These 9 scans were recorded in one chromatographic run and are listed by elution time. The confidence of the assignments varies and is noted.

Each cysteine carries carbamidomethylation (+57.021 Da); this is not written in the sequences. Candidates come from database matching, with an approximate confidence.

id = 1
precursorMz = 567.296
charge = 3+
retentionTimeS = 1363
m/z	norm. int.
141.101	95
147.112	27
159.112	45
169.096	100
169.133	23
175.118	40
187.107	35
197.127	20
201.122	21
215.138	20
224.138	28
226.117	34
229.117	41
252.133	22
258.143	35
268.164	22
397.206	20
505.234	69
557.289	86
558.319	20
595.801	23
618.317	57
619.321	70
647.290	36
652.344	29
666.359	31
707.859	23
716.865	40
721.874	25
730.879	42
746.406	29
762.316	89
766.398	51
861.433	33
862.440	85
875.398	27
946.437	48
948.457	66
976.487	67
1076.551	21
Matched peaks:
147.112 → y1 +K
746.406 → y6
861.433 → y7 +D
948.457 → y8 +S
1076.551 → y9 +K
595.801 → y10^2 +N
652.344 → y11^2 +I
716.865 → y12^2 +E
766.398 → y13^2 +V
169.096 → b2 +[Delta:H(2)C(2)]-AA
268.164 → b3 +V
397.206 → b4 +E
707.859 → y12-H2O^2
141.101 → a2
Top hit: [Delta:H(2)C(2)]-AAVEINKSDDENLKK
Reliability: 0.75
Measured neutral mass: 1698.866 Da

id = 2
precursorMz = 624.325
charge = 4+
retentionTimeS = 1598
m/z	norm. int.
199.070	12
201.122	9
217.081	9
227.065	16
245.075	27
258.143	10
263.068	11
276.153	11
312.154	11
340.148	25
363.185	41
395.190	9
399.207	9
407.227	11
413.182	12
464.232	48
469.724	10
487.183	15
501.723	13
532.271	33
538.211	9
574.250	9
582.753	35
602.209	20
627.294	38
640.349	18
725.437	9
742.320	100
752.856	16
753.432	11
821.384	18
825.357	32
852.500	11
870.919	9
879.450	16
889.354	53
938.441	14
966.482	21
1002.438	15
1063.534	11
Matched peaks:
752.856 → y12^2
821.384 → y13^2 +H
870.919 → y14^2 +V
399.207 → b4
640.349 → b6 +LQ
753.432 → b7 +I
852.500 → b8 +V
725.437 → a7
Top hit: RAGNLQIVHNNFTDREPQLDR at M+1
Reliability: 0.90
Calculated monoisotopic mass: 2492.2633 Da | From protein: ECF subfamily RNA polymerase sigma-24 subunit (Fjoh_0094, A5FNT2) | Position in protein: 75-95 | Measured neutral mass: 2493.271 Da (M+1 peak) | Stretches of unproven order: R1-N4, L5-Q6, N10-R21

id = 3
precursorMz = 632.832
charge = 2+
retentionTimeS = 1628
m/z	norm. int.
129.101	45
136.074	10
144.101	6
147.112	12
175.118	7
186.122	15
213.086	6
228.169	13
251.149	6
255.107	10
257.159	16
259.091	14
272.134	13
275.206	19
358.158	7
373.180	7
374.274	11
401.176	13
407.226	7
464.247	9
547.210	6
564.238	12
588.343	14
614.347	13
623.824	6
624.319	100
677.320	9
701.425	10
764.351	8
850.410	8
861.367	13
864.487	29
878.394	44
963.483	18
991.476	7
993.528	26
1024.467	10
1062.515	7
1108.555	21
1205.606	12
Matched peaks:
588.343 → y5
701.425 → y6 +I
864.487 → y7 +Y
993.528 → y8 +E
1108.555 → y9 +D
272.134 → b2 +RD
401.176 → b3 +E
564.238 → b4 +Y
677.320 → b5 +I
764.351 → b6 +S
878.394 → b7 +N
991.476 → b8 +I
1062.515 → b9 +A
186.122 → y1-NH3
257.159 → y2-NH3
255.107 → b2-NH3
547.210 → b4-NH3
861.367 → b7-NH3
373.180 → a3
963.483 → a8
623.824 → p-H2O^2
624.319 → p-NH3^2
136.074 → imm Y
Top hit: RDEYISNIAR[Dimethyl]
Reliability: 0.90
Calculated monoisotopic mass: 1263.6571 Da | From protein: Orn/DAP/Arg decarboxylase 2 (Fjoh_2811, A5FG36) | Position in protein: 135-144 | Measured neutral mass: 1263.649 Da | Stretches of unproven order: none

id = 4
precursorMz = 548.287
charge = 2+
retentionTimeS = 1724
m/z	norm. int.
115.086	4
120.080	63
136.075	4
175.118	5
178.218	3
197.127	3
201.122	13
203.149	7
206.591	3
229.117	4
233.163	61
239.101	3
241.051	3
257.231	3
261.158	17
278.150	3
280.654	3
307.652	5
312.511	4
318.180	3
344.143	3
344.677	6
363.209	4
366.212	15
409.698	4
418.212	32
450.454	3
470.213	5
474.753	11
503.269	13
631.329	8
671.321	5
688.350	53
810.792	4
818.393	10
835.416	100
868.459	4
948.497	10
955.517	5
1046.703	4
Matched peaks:
203.149 → y1 +R[Dimethyl]
366.212 → y2 +Y
503.269 → y3 +H
631.329 → y4 +Q
688.350 → y5 +G
344.677 → y5^2
835.416 → y6 +F
418.212 → y6^2
948.497 → y7 +L
474.753 → y7^2
261.158 → b2 +FL
307.652 → y4-NH3^2
671.321 → y5-NH3
818.393 → y6-NH3
409.698 → y6-NH3^2
233.163 → a2
318.180 → int(LFG)
470.213 → int(FGQH)
120.080 → imm F
136.075 → imm Y
Top hit: FLFGQHYR[Dimethyl]
Reliability: 0.90
Calculated monoisotopic mass: 1094.5661 Da | From protein: Metallophosphoesterase (Fjoh_4929, A5FA43) | Position in protein: 424-431 | Measured neutral mass: 1094.559 Da | Stretches of unproven order: none

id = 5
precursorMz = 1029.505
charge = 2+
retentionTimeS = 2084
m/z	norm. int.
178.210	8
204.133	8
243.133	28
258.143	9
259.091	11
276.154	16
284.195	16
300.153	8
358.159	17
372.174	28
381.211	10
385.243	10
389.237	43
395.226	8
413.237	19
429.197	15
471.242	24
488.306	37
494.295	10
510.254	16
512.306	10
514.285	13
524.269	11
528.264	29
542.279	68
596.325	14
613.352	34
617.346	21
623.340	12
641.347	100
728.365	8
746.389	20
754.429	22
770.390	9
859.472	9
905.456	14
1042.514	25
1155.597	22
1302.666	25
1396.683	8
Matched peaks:
905.456 → y6
1042.514 → y7 +H
1155.597 → y8 +L
1302.666 → y9 +F
Top hit: STLSETHFLHWTQLW[Oxidation]R
Reliability: 0.20
Next best: STLSETHFLHW[Oxidation]TQLWR - 0.20
The fragments leave the site open.
Measured neutral mass: 2056.995 Da

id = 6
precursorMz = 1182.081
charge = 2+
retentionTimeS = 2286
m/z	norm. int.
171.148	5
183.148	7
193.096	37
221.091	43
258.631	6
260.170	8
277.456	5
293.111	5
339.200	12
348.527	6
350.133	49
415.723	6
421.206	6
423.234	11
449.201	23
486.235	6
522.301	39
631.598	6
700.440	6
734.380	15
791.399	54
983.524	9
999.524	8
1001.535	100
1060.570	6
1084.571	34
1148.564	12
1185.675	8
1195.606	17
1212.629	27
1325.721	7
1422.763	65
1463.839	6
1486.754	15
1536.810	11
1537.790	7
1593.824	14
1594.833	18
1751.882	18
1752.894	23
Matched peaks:
260.170 → y2 +GR[Dimethyl]
423.234 → y3 +Y
522.301 → y4 +V
734.380 → y6 +PD
791.399 → y7 +G
1001.535 → y9 +PI
1148.564 → y10 +M[Oxidation]
1486.754 → y13 +PIQ
221.091 → b2 +GY
350.133 → b3 +E
449.201 → b4 +V
983.524 → y9-H2O
1084.571 → y10-CH4SO
1212.629 → y11-CH4SO
1325.721 → y12-CH4SO
1422.763 → y13-CH4SO
1536.810 → y14-CH4SO
1593.824 → y15-CH4SO
193.096 → a2
421.206 → a4
293.111 → int(YE)
339.200 → int(PIQ)
486.235 → int(PIQM[Oxidation])
1594.833 → y15-CH4SO 13C
Top hit: GYEVVGTGNPIQM[Oxidation]PIGPDVYGR[Dimethyl]
Reliability: 0.85
Calculated monoisotopic mass: 2362.1627 Da | From protein: ATP synthase subunit beta (atpD, A5FLS1) | Position in protein: 71-92 | Measured neutral mass: 2362.147 Da | Stretches of unproven order: G1-Y2, V5-N9, P10-Q12, P14-I15, P17-D18, G21-R22

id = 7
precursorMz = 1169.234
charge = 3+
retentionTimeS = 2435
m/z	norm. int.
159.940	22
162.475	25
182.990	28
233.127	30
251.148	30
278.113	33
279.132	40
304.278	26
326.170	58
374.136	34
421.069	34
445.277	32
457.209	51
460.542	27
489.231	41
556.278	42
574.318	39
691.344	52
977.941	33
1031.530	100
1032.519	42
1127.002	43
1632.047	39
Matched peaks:
445.277 → y4
574.318 → y5 +E
1031.530 → y10
489.231 → b4
233.127 → a2
326.170 → int(PLD)
374.136 → int(PM[Oxidation]E)
457.209 → int(PLDM)
556.278 → int(PLDMV)
Top hit: YPLDMVKPM[Oxidation]EAELTAAGFQDLHSAEAVENAIK at M+1
Reliability: 0.45
Next best: YPLDM[Oxidation]VKPMEAELTAAGFQDLHSAEAVENAIK at M+1 - 0.10
The fragments leave the site open.
Measured neutral mass: 3504.680 Da (M+1 peak)

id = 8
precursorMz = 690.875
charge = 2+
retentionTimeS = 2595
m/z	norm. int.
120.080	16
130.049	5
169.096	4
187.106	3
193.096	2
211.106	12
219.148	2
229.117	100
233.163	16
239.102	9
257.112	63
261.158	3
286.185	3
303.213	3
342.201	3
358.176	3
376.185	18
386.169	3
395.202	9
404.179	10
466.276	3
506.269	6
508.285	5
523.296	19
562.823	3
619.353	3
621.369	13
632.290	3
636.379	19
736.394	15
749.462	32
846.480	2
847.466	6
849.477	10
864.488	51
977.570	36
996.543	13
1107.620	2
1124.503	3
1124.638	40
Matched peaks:
303.213 → y2 +RK
466.276 → y3 +Y
523.296 → y4 +G
636.379 → y5 +L
749.462 → y6 +L
864.488 → y7 +D
977.570 → y8 +I
1124.638 → y9 +F
562.823 → y9^2
257.112 → b2 +[Acetyl]-DV
404.179 → b3 +F
632.290 → b5 +ID
286.185 → y2-NH3
506.269 → y4-NH3
619.353 → y5-NH3
846.480 → y7-H2O
847.466 → y7-NH3
1107.620 → y9-NH3
239.102 → b2-H2O
386.169 → b3-H2O
130.049 → a1
229.117 → a2
376.185 → a3
233.163 → int(FI-CO)
261.158 → int(FI)
342.201 → int(IDL)
120.080 → imm F
Top hit: [Acetyl]-DVFIDLLGYRK
Reliability: 0.60
Measured neutral mass: 1379.735 Da

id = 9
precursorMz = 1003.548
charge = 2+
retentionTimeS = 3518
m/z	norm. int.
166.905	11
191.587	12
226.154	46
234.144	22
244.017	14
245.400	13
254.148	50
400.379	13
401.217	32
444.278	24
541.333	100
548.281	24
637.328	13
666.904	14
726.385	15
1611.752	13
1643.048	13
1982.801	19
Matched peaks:
234.144 → y2 +SK
444.278 → y4 +PI
541.333 → y5 +P
254.148 → b2 +[Delta:H(2)C(2)]-NI
401.217 → b3 +F
548.281 → b4 +F
226.154 → a2
Top hit: [Delta:H(2)C(2)]-NIFFLTADSFGILPPISK
Reliability: 0.40
Measured neutral mass: 2005.081 Da

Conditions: Organism: Flavobacterium johnsoniae UW101. Proteins were cut into peptides with trypsin. MS/MS acquired on Orbitrap Fusion Lumos.